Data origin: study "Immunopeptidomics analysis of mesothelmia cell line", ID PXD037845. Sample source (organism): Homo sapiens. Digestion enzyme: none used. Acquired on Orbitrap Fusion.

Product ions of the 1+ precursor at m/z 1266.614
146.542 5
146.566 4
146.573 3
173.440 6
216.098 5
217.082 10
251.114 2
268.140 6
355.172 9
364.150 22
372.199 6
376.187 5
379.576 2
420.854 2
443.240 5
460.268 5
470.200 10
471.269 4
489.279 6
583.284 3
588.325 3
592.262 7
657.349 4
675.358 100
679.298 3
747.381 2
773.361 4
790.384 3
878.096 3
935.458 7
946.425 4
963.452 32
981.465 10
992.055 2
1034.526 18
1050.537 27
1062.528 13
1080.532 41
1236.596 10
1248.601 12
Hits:
#1 SEFIDSQRVW, 0.99
Modified residues: none
Molecular formula: C57H83N15O18
Theoretical neutral mass: 1265.6041 Da
Bond coverage: 8 of 9
Source protein: Pre-mRNA-processing-splicing factor 8 (PRPF8, Q6P2Q9)
Residues: 1377-1386
Protein's organism: Homo sapiens
Marked peaks:
mz,ion
460.268,y3
588.325,y4
675.358,y5
790.384,y6
1050.537,y8
217.082,b2
364.150,b3
592.262,b5
679.298,b6
963.452,b8
1062.528,b9
657.349,y5-H2O
773.361,y6-NH3
946.425,b8-NH3
935.458,a8
1034.526,a9
1248.601,p-H2O
216.098,int. SQ
372.199,int. SQR
376.187,int. FID
471.269,int. SQRV